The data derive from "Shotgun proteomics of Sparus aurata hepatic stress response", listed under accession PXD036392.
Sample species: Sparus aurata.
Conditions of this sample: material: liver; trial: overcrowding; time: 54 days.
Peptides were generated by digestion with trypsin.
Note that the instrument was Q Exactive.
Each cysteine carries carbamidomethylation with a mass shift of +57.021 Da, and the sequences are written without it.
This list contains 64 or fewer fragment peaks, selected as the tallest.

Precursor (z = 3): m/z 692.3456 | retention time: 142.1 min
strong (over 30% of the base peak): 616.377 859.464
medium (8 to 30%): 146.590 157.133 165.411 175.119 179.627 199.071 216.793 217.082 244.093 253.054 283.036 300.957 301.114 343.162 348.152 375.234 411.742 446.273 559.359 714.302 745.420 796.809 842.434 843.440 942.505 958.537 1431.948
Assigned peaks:
y1+	175.119
b2-H2O+	199.071
b2+	217.082
internal EN	244.093
internal GEN	301.114
internal VNE	343.162
y3+	375.234
y4+	446.273
y5+	559.359
y6+	616.377
y7+	745.420
y8-NH3+	842.434
y8-NH3+ iso1	843.440
y8+	859.464
y9+	958.537
Leading candidate: DTTGENIADSLVNEGLATVR 90%
Chemical formula: C85H143N25O35 | Precursor error: -1.4 ppm | Matched intensity: 75% | Bonds covered: 9 of 19 | Protein's organism: Sparus aurata